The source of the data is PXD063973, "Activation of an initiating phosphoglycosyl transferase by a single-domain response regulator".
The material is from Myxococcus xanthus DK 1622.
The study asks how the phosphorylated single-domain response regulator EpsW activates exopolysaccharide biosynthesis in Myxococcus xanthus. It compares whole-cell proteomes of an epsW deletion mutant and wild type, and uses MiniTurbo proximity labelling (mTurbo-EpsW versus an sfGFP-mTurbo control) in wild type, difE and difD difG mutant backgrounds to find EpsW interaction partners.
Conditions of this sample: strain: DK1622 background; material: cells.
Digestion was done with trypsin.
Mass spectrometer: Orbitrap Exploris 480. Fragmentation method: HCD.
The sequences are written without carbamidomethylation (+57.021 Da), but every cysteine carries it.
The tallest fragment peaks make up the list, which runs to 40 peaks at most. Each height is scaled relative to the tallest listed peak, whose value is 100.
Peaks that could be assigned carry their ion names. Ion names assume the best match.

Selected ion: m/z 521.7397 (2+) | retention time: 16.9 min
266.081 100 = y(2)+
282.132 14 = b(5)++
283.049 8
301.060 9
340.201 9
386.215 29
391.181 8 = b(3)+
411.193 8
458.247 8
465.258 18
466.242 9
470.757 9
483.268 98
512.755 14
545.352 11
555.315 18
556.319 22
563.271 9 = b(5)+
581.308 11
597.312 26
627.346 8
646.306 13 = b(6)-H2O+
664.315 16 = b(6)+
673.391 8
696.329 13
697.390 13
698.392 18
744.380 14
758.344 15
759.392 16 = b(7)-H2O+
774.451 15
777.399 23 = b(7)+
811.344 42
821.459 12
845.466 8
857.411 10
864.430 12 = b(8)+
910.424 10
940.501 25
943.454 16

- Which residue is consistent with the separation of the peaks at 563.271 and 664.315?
  The separation is 101.044, consistent with threonine (T) at residue mass 101.048.

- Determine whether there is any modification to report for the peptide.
  No, there is none to report.

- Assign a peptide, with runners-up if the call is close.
  KMMTATLSC
Estimated probability: 98%

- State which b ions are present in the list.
  b3, b5, b6, b7 and b8.